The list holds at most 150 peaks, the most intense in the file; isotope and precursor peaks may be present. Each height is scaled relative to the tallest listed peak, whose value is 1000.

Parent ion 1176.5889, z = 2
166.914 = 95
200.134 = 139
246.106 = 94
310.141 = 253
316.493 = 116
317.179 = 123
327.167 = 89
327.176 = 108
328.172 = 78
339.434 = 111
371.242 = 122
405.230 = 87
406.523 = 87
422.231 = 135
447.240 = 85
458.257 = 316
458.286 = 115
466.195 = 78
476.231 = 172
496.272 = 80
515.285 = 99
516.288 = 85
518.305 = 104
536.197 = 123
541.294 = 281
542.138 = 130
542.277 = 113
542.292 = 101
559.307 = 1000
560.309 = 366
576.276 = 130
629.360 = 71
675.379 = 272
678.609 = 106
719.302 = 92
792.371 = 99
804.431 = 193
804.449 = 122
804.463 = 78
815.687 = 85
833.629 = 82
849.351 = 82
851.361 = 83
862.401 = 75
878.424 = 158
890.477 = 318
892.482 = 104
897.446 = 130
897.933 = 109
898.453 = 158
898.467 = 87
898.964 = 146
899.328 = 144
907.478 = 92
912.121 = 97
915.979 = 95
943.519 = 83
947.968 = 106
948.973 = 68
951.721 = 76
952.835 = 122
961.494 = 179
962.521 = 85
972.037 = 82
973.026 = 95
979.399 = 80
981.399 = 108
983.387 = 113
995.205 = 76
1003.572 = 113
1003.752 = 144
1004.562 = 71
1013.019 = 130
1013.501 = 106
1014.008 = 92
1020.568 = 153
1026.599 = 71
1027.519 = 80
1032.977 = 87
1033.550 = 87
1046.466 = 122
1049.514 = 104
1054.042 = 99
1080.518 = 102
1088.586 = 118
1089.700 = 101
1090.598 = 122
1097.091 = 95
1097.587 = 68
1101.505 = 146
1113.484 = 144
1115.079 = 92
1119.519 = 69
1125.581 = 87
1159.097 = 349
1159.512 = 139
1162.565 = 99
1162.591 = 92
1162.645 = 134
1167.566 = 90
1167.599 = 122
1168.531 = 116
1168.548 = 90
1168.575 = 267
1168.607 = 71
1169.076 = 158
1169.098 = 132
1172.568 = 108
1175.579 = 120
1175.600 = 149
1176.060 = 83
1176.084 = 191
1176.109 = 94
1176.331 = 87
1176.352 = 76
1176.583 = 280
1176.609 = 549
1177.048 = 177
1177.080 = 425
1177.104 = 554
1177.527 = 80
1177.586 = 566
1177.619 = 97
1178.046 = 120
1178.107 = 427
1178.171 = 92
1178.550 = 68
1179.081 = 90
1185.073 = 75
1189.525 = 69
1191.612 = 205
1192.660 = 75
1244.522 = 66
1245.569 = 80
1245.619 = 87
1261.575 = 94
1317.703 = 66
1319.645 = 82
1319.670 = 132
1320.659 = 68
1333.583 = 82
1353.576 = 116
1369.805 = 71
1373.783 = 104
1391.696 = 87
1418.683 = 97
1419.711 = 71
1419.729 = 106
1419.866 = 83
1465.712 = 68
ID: (+57.02)-STVLTPMFVETQASQGTLQTR, 0.40
Observed mass: 2351.163 Da
Matched peaks: b2 at 246.106, a3 at 317.179, b3-H2O at 327.167, b4 at 458.257, b5-H2O at 541.294, b5 at 559.307, b5 iso1 at 560.309, y6 at 675.379, y8 at 890.477, y16²⁺ at 897.446, y17²⁺ at 947.968, y9 at 961.494, b9 at 1033.550, y19²⁺ at 1054.042, b10 at 1162.591, precursor-H2O²⁺ at 1167.599, b11-H2O at 1245.619, y12 at 1319.645, y12 iso1 at 1320.659, b12 at 1391.696

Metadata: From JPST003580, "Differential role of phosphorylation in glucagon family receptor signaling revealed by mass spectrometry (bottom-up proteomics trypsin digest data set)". This one is from Homo sapiens. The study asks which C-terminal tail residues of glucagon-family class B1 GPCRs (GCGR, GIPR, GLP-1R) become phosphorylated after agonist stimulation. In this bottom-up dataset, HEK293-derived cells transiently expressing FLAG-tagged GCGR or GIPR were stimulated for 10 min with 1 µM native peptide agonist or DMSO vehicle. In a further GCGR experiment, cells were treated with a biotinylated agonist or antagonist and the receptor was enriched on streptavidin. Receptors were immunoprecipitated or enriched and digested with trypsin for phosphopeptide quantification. Recorded for this sample: strain: FreeStyle 293-F; material: cells; treatment: biotinylated GCGR agonist; dose: 1 µM; time: 10 min. The peptides result from digestion with trypsin.